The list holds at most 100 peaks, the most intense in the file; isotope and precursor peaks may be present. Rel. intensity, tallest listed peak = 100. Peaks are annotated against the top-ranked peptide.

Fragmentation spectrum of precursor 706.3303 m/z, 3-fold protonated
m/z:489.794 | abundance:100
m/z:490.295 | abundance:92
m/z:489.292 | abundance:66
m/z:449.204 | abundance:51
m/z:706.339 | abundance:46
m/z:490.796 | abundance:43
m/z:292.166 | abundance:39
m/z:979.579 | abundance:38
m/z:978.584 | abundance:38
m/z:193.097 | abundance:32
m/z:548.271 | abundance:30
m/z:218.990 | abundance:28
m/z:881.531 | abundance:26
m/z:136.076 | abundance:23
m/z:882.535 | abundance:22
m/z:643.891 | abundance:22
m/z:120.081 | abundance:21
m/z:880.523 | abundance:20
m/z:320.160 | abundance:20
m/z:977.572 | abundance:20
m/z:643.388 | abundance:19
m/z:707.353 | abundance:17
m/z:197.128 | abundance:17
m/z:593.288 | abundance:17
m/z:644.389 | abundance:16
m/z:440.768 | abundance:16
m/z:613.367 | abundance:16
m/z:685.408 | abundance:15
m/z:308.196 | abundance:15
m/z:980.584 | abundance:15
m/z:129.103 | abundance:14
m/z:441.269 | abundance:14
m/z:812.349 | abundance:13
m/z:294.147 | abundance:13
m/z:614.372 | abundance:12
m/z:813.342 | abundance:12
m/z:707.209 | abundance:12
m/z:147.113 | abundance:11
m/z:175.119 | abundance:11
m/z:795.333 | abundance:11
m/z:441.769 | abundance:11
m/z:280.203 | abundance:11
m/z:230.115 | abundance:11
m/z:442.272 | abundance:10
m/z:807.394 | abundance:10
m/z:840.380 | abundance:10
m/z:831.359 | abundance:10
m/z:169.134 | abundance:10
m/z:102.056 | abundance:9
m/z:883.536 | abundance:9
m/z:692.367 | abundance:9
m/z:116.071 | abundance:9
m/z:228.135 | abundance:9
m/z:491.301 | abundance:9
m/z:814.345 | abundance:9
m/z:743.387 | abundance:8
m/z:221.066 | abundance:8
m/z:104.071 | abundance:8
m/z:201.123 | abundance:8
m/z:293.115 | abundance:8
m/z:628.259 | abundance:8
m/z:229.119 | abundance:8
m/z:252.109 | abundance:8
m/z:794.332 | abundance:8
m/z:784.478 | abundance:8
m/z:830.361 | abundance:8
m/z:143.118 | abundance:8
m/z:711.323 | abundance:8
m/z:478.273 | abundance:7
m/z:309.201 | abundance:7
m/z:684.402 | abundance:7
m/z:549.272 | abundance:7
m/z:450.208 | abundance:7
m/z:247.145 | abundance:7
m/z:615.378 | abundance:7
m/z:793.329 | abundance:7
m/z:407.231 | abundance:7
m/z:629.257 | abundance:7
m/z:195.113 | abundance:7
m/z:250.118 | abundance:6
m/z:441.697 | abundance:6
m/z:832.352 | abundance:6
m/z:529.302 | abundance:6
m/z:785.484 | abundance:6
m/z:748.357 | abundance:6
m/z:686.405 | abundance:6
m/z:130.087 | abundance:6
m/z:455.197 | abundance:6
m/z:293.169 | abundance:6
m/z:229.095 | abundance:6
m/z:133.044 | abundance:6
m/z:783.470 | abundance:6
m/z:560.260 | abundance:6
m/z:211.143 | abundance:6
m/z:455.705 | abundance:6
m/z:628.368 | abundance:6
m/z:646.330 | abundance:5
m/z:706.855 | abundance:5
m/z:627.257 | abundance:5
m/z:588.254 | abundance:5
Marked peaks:
mz,ion
147.113,y1
294.147,y2
407.231,y3
478.273,y4
593.288,y5
692.367,y6
807.394,y7
320.160,b2
449.204,b3
548.271,b4
711.323,b5
840.380,b6
129.103,y1-H2O
130.087,y1-NH3
529.302,y5-CH4SO
628.368,y6-CH4SO
193.097,a1
292.166,a2
102.056,immonium E
136.076,immonium Y
293.169,a2 M+1
450.208,b3 M+1
549.272,b4 M+1
Top hit: [Carbamidomethyl]-YVEVYEINNEDVDALM[Oxidation]K (medium)

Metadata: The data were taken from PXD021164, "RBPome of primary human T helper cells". The material is from Homo sapiens. The protease here was trypsin. Fragmentation by HCD; spectra measured on Q Exactive HF.